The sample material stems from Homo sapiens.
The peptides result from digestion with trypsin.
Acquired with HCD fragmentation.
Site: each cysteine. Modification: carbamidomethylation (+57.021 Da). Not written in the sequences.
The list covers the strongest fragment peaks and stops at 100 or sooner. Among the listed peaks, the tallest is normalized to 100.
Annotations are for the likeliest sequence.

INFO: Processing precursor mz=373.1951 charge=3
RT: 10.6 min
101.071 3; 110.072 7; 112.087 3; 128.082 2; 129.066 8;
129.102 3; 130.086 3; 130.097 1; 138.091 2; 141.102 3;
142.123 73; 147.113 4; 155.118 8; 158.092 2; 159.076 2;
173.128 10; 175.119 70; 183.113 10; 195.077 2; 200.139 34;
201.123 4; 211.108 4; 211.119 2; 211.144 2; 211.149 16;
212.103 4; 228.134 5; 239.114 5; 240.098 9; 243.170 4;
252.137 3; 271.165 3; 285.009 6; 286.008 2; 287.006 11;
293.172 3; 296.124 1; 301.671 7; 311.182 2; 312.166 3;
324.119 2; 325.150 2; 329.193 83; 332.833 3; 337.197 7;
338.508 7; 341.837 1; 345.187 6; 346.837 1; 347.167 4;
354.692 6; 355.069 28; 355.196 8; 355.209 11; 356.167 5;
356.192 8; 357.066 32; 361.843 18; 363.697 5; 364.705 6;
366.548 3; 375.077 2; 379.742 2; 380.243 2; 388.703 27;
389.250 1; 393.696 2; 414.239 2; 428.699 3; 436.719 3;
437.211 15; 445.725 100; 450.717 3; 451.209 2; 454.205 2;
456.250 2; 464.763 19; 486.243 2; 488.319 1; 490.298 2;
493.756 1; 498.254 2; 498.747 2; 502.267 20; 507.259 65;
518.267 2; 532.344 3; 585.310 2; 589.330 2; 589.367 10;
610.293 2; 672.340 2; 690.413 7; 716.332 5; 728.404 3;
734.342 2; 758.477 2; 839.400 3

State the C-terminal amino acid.
R, that is, arginine.

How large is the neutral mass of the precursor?
The neutral mass is 1116.563 Da, from (m/z − 1.00728) × 3.

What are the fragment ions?
ion	m/z
y1 +R	175.119
y3 +GD	347.167
y4++ +R	252.137
y5++ +V	301.671
y6++ +S	345.187
y7++ +S	388.703
y8++ +N	445.725
y9++ +L	502.267
b2 +NL	228.134
y1-NH3	158.092
y4-NH3	486.243
y5-NH3	585.310
y6-NH3	672.340
y8-H2O++	436.719
y8-NH3++	437.211
y9-NH3++	493.756
b2-NH3	211.108
b3-NH3	325.150
a2	200.139
immonium R-NH3	112.087

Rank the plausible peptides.
1) NLNSSVRGDR [99%]

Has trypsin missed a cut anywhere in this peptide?
Count: 1. Location: after R7.

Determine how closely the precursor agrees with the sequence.
The calculated m/z equals 373.1951; accordingly, the error equals -0.1 ppm.

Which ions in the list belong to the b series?
b2.